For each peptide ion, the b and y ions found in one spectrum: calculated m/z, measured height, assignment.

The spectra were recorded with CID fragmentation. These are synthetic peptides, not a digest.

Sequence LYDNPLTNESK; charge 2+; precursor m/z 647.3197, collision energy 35
(234.14, 75)(y2) (277.15, 215)(b2) (346.18, 8)(y6^2) (363.19, 46)(y3)
(392.18, 160)(b3) (394.71, 23)(y7^2) (451.73, 11)(y8^2) (477.23, 210)(y4)
(506.22, 245)(b4) (509.25, 10)(y9^2) (578.28, 287)(y5) (590.78, 146)(y10^2)
(603.28, 33)(b5) (691.36, 72)(y6) (716.36, 81)(b6) (788.41, 808)(y7)
(817.41, 47)(b7) (902.46, 322)(y8) (931.45, 23)(b8) (1017.48, 999)(y9)
(1060.49, 79)(b9) (1147.53, 39)(b10) (1180.55, 47)(y10)

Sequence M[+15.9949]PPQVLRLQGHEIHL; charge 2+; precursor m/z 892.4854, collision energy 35
(269.16, 100)(y2) (342.15, 2)(b3) (382.24, 75)(y3) (417.22, 1)(y7^2)
(470.21, 11)(b4) (476.28, 6)(b8^2) (511.29, 53)(y4) (540.31, 6)(b9^2)
(551.81, 3)(y9^2) (569.28, 15)(b5) (608.35, 2)(y10^2) (637.35, 27)(b11^2)
(648.35, 61)(y5) (657.89, 8)(y11^2) (682.36, 29)(b6) (701.87, 196)(b12^2)
(705.37, 188)(y6) (721.91, 7)(y12^2) (758.41, 466)(b13^2) (770.44, 418)(y13^2)
(818.97, 133)(y14^2) (826.94, 999)(b14^2) (833.43, 34)(y7) (838.46, 159)(b7)
(946.51, 36)(y8) (951.54, 44)(b8) (1079.60, 146)(b9) (1102.61, 53)(y9)
(1136.62, 55)(b10) (1215.70, 46)(y10) (1273.68, 128)(b11) (1314.76, 18)(y11)
(1402.73, 159)(b12) (1442.82, 25)(y12) (1515.81, 272)(b13) (1539.88, 46)(y13)
(1636.93, 1)(y14)

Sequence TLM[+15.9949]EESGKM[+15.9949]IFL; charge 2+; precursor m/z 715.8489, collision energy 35
(215.14, 5)(b2) (279.17, 326)(y2) (362.17, 19)(b3) (392.25, 18)(y3)
(406.22, 25)(y7^2) (470.74, 9)(y8^2) (491.22, 33)(b4) (520.23, 229)(b9^2)
(535.27, 11)(y9^2) (539.29, 32)(y4) (576.77, 665)(b10^2) (608.78, 182)(y10^2)
(620.26, 118)(b5) (650.30, 999)(b11^2) (665.33, 8)(y11^2) (667.38, 46)(y5)
(707.29, 93)(b6) (724.41, 51)(y6) (764.31, 14)(b7) (811.44, 104)(y7)
(892.41, 67)(b8) (940.48, 32)(y8) (1039.44, 158)(b9) (1069.52, 36)(y9)
(1152.53, 822)(b10) (1216.56, 33)(y10) (1299.60, 19)(b11)

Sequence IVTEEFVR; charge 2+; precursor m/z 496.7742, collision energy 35
(175.12, 19)(y1) (213.16, 219)(b2) (274.19, 15)(y2) (314.21, 30)(b3)
(340.17, 1)(y5^2) (390.70, 79)(y6^2) (421.26, 33)(y3) (440.23, 10)(y7^2)
(443.25, 16)(b4) (550.30, 58)(y4) (572.29, 16)(b5) (679.34, 70)(y5)
(719.36, 13)(b6) (780.39, 999)(y6) (818.43, 27)(b7) (879.46, 25)(y7)

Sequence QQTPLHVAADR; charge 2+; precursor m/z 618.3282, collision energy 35
(175.12, 165)(y1) (257.12, 74)(b2) (290.15, 127)(y2) (334.68, 35)(y6^2)
(353.19, 7)(b6^2) (358.17, 95)(b3) (361.18, 224)(y3) (391.22, 25)(y7^2)
(432.22, 267)(y4) (438.24, 65)(b8^2) (439.75, 191)(y8^2) (455.22, 25)(b4)
(490.27, 348)(y9^2) (531.27, 185)(b10^2) (531.29, 185)(y5) (554.30, 999)(y10^2)
(568.31, 34)(b5) (668.35, 168)(y6) (705.37, 31)(b6) (781.43, 9)(y7)
(804.44, 103)(b7) (875.47, 187)(b8) (878.48, 449)(y8) (946.51, 230)(b9)
(979.53, 327)(y9) (1061.54, 365)(b10) (1107.59, 61)(y10)

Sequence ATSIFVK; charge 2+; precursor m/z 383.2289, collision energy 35
(147.11, 31)(y1) (173.09, 305)(b2) (246.18, 15)(y2) (253.67, 1)(y4^2)
(260.12, 4)(b3) (297.19, 18)(y5^2) (347.71, 26)(y6^2) (393.25, 46)(y3)
(506.33, 45)(y4) (520.28, 9)(b5) (593.37, 999)(y5) (619.34, 36)(b6)
(694.41, 40)(y6)

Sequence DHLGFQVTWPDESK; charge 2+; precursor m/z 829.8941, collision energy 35
(234.14, 14)(y2) (253.09, 170)(b2) (363.19, 68)(y3) (366.18, 213)(b3)
(399.20, 3)(b7^2) (423.20, 82)(b4) (478.21, 48)(y4) (545.26, 11)(y9^2)
(570.27, 160)(b5) (575.27, 999)(y5) (647.31, 2)(y11^2) (698.33, 179)(b6)
(703.85, 21)(y12^2) (713.33, 3)(b12^2) (756.84, 9)(b13^2) (761.35, 378)(y6)
(772.38, 298)(y13^2) (797.39, 366)(b7) (862.39, 431)(y7) (898.44, 225)(b8)
(961.46, 214)(y8) (1084.52, 573)(b9) (1089.52, 197)(y9) (1181.57, 8)(b10)
(1236.59, 139)(y10) (1293.61, 587)(y11) (1296.60, 98)(b11) (1406.70, 360)(y12)
(1425.64, 118)(b12) (1512.68, 20)(b13)

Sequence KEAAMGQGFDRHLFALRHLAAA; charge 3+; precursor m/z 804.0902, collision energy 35
(232.13, 1)(y3) (258.14, 24)(b2) (266.13, 2)(b5^2) (329.18, 17)(b3)
(345.21, 10)(y4) (376.23, 1)(y7^2) (387.18, 2)(b8^2) (400.22, 21)(b4)
(482.27, 29)(y5) (485.29, 8)(y9^2) (518.23, 3)(b10^2) (531.26, 46)(b5)
(588.28, 24)(b6) (596.28, 45)(b11^2) (610.36, 30)(y11^2) (638.37, 42)(y6)
(664.81, 115)(b12^2) (688.41, 494)(y12^2) (716.34, 43)(b7) (721.35, 322)(b13^2)
(745.92, 102)(y13^2) (751.46, 111)(y7) (773.36, 20)(b8) (794.89, 87)(b14^2)
(819.45, 26)(y14^2) (822.49, 91)(y8) (830.41, 47)(b15^2) (847.97, 189)(y15^2)
(886.95, 44)(b16^2) (911.99, 89)(y16^2) (920.43, 18)(b9) (940.51, 626)(y17^2)
(965.00, 70)(b17^2) (969.56, 255)(y9) (1006.03, 470)(y18^2) (1033.53, 86)(b18^2)
(1035.46, 115)(b10) (1041.54, 412)(y19^2) (1077.06, 999)(y20^2) (1082.65, 83)(y10)
(1090.07, 21)(b19^2) (1125.59, 36)(b20^2) (1141.58, 875)(y21^2) (1161.11, 7)(b21^2)
(1191.56, 16)(b11) (1219.71, 58)(y11) (1328.62, 7)(b12) (1375.81, 9)(y12)
(1441.70, 1)(b13) (1772.89, 1)(b16)

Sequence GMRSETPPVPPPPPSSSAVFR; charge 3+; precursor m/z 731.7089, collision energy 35
(211.13, 1)(y3^2) (216.60, 2)(b4^2) (281.13, 1)(b5^2) (322.19, 4)(y2)
(345.17, 3)(b3) (377.20, 2)(y7^2) (380.18, 3)(b7^2) (421.26, 3)(y3)
(428.70, 7)(b8^2) (432.20, 8)(b4) (474.25, 6)(y9^2) (478.24, 36)(b9^2)
(492.29, 3)(y4) (522.78, 41)(y10^2) (526.76, 71)(b10^2) (561.24, 8)(b5)
(571.30, 45)(y11^2) (575.29, 36)(b11^2) (579.32, 3)(y5) (619.83, 999)(y12^2)
(662.29, 15)(b6) (666.36, 9)(y6) (669.36, 13)(y13^2) (720.87, 12)(b14^2)
(753.39, 3)(y7) (759.35, 12)(b7) (764.38, 4)(b15^2) (766.42, 21)(y15^2)
(850.44, 8)(y8) (851.42, 8)(b17^2) (856.40, 4)(b8) (886.94, 2)(b18^2)
(936.47, 34)(b19^2) (947.49, 11)(y9) (955.47, 656)(b9) (1003.03, 6)(y19^2)
(1010.00, 8)(b20^2) (1044.55, 14)(y10) (1052.52, 6)(b10) (1068.55, 1)(y20^2)
(1141.60, 31)(y11) (1149.57, 3)(b11) (1238.65, 16)(y12) (1246.62, 1)(b12)
(1337.72, 1)(y13) (1434.77, 1)(y14) (1440.73, 1)(b14) (1531.83, 1)(y15)

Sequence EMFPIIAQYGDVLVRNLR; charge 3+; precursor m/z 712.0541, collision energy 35
(261.09, 36)(b2) (279.68, 1)(y4^2) (288.20, 2)(y2) (329.21, 4)(y5^2)
(385.75, 9)(y6^2) (402.25, 3)(y3) (408.16, 46)(b3) (435.29, 17)(y7^2)
(492.80, 5)(y8^2) (505.21, 3)(b4) (521.31, 28)(y9^2) (558.35, 3)(y4)
(602.84, 82)(y10^2) (618.30, 10)(b5) (657.42, 12)(y5) (666.87, 89)(y11^2)
(702.39, 813)(y12^2) (731.38, 10)(b6) (758.93, 625)(y13^2) (770.50, 1)(y6)
(802.42, 3)(b7) (815.48, 81)(y14^2) (864.00, 999)(y15^2) (866.96, 4)(b15^2)
(869.57, 5)(y7) (930.48, 5)(b8) (937.54, 284)(y16^2) (980.52, 6)(b17^2)
(1041.62, 1)(y9) (1093.54, 1)(b9) (1150.56, 2)(b10) (1265.59, 1)(b11)
(1477.74, 1)(b13)

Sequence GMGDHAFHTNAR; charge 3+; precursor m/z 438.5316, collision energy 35
(175.12, 16)(y1) (180.60, 1)(y3^2) (189.07, 203)(b2) (231.13, 10)(y4^2)
(246.09, 43)(b3) (246.16, 43)(y2) (249.59, 1)(b5^2) (285.11, 12)(b6^2)
(299.66, 93)(y5^2) (358.64, 11)(b7^2) (360.20, 111)(y3) (361.12, 92)(b4)
(373.19, 36)(y6^2) (427.17, 999)(b8^2) (461.25, 394)(y4) (477.24, 395)(y8^2)
(477.70, 368)(b9^2) (498.18, 110)(b5) (534.72, 93)(b10^2) (534.75, 93)(y9^2)
(569.21, 35)(b6) (570.24, 37)(b11^2) (598.31, 98)(y5) (628.78, 16)(y11^2)
(716.28, 49)(b7) (745.37, 98)(y6) (816.41, 51)(y7) (853.34, 8)(b8)
(953.47, 1)(y8) (954.39, 1)(b9)